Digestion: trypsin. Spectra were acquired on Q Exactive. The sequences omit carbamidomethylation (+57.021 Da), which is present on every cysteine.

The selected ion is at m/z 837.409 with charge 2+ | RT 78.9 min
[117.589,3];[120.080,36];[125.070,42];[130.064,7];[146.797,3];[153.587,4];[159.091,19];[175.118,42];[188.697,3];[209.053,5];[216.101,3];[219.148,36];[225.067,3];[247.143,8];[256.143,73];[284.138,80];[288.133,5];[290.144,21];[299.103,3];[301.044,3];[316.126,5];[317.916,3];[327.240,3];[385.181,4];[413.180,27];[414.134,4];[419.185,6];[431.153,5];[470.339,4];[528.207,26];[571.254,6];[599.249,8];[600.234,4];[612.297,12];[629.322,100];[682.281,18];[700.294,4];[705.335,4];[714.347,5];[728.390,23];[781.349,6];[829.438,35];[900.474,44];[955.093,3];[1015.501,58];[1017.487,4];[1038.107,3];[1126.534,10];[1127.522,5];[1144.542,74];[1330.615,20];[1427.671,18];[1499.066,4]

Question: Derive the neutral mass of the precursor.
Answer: Computed: 1672.803 Da. Method: (m/z − 1.00728) × 2.

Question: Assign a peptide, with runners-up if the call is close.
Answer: FVPWEDATVPIEDR (almost certain)

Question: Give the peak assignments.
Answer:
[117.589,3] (?);[120.080,36] (imm. F);[125.070,42] (?);[130.064,7] (?);[146.797,3] (?);[153.587,4] (?);[159.091,19] (imm. W);[175.118,42] (y1);[188.697,3] (?);[209.053,5] (?);[216.101,3] (?);[219.148,36] (a2);[225.067,3] (?);[247.143,8] (b2);[256.143,73] (internal-PW-CO);[284.138,80] (internal-PW);[288.133,5] (internal-WE-CO);[290.144,21] (y2);[299.103,3] (?);[301.044,3] (?);[316.126,5] (internal-WE);[317.916,3] (?);[327.240,3] (?);[385.181,4] (?);[413.180,27] (internal-PWE);[414.134,4] (?);[419.185,6] (y3);[431.153,5] (internal-WED);[470.339,4] (?);[528.207,26] (internal-PWED);[571.254,6] (?);[599.249,8] (?);[600.234,4] (?);[612.297,12] (y5-NH3);[629.322,100] (y5);[682.281,18] (?);[700.294,4] (internal-PWEDAT);[705.335,4] (y12-H2O(2+));[714.347,5] (y12(2+));[728.390,23] (y6);[781.349,6] (?);[829.438,35] (y7);[900.474,44] (y8);[955.093,3] (?);[1015.501,58] (y9);[1017.487,4] (?);[1038.107,3] (?);[1126.534,10] (y10-H2O);[1127.522,5] (y10-NH3);[1144.542,74] (y10);[1330.615,20] (y11);[1427.671,18] (y12);[1499.066,4] (?)

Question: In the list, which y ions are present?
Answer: y1, y2, y3, y5, y6, y7, y8, y9, y10, y11 and y12.

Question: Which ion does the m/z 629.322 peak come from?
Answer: mz=629.322; ion=y5; description=the last 5 residues (PIEDR), charge 1+

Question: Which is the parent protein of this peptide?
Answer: D-alanine aminotransferase (dat, A0A0K2GIU1), residues 20 to 33.